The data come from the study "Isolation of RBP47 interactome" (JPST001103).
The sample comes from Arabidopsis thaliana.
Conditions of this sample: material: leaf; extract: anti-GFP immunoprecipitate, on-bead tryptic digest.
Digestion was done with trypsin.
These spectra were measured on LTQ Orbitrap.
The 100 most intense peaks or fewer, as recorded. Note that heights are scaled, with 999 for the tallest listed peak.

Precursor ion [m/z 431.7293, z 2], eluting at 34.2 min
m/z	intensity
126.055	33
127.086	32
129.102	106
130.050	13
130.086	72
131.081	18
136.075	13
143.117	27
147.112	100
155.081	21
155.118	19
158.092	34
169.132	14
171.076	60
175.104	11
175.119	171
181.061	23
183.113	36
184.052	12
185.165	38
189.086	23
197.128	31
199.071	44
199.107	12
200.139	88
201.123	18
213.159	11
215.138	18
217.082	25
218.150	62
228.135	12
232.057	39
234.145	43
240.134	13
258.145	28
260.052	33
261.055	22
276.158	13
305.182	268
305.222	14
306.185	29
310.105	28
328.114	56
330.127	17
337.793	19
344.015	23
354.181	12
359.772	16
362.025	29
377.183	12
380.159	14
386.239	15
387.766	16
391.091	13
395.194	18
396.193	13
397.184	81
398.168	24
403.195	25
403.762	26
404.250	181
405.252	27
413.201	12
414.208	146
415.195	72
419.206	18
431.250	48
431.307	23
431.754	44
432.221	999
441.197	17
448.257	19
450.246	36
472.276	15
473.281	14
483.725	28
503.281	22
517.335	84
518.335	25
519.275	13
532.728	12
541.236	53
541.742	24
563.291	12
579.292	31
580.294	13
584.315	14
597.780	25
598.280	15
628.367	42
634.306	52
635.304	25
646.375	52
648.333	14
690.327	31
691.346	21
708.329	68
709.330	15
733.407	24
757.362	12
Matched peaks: y(1) (147.112); y(2) (218.150); y(3) (305.182); y(4) (404.250); y(5) (517.335); y(6) (646.375); y(7) (733.407); b(2) (217.082); y(1)-H2O (129.102); y(1)-NH3 (130.086); y(2)-H2O (200.139); y(2)-NH3 (201.123); y(4)-H2O (386.239); y(6)-H2O (628.367); b(2)-H2O (199.071); b(3)-H2O (328.114); b(4)-H2O (441.197); a(2) (189.086); int. VSA-H2O (240.134); int. VSA (258.145); y(3) iso1 (306.185); y(4) iso1 (405.252); y(5) iso1 (518.335)
First choice: ESELVSAK
P(correct): 0.99
Mods: none | Mass error: -0.4 ppm | Bond coverage: 7 of 7 | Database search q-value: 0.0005 | Measured neutral mass: 861.444 Da